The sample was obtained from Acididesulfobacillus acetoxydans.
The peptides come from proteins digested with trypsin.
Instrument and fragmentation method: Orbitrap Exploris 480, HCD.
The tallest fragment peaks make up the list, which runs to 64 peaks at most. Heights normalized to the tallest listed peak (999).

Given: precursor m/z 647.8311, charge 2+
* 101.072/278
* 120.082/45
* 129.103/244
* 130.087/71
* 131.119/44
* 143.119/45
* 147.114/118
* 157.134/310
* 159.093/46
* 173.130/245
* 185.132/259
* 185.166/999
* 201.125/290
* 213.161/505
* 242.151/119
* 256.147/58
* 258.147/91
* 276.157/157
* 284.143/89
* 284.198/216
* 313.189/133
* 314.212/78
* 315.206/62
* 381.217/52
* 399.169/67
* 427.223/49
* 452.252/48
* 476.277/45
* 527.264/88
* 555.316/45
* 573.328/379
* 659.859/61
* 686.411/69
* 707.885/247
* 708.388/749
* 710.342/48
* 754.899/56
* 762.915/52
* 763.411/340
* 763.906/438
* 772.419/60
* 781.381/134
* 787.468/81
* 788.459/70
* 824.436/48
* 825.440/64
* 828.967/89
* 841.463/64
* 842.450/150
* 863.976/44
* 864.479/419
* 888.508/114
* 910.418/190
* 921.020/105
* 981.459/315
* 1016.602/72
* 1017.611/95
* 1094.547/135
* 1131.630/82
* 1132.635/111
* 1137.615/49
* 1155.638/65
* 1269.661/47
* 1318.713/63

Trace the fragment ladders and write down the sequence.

The precursor m/z of 647.8311 at charge 2+ translates to a neutral mass of 1293.648 Da.

Start at 19.018 (water plus a proton) and follow the y series from the C-terminus:
y1 147.114: +128.096 = K
y3 381.217: +234.103 = a gap that fits A + Y, or F + S, or H + P (order open)
y4 452.252: +71.035 = A
y6 710.342: +258.090 = a gap consistent with E + E
y7 781.381: +71.039 = A
y8 910.418: +129.037 = E
y9 981.459: +71.041 = A
y10 1094.547: +113.088 = L/I
Delta mass, final y ion to intact peptide (MH+): 200.11 = a gap that fits L/I + S, or T + V (order open)

Take a proton (1.007) as the start and read the b series from the N-terminus:
b2 201.125: +200.118 = a gap that fits L/I + S, or T + V (order open)
b3 314.212: +113.087 = L/I

So far the sequence reads {200.118}LAEA{258.090}A{234.103}K, with masses in place of the unread parts. L = Leu or Ile.

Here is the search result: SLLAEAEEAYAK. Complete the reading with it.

The gap of 200.118 is SL, calculated 200.116.
The gap of 258.090 is EE, calculated 258.085.
The gap of 234.103 is YA, calculated 234.100.
Whole peptide: calculated 1293.645 Da, measured 1293.648.

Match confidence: 0.99
Assignments: y(1)-H2O+ (129.103); y(1)-NH3+ (130.087); y(1)+ (147.114); a(2)+ (173.130); b(2)+ (201.125); b(3)+ (314.212); y(3)+ (381.217); y(4)+ (452.252); y(6)+ (710.342); y(7)+ (781.381); y(8)+ (910.418); y(9)+ (981.459); y(10)+ (1094.547)
Likely co-fragmented peptide: VLAIQPWDKTTLPSIEK, 3+, precursor 647.04. Ions: b(2)+ (213.161); y(2)+ (276.157); b(3)+ (284.198); y(4)+ (476.277); y(5)+ (573.328); y(6)+ (686.411); y(7)+ (787.468); y(8)+ (888.508); y(9)+ (1016.602); y(10)+ (1131.630)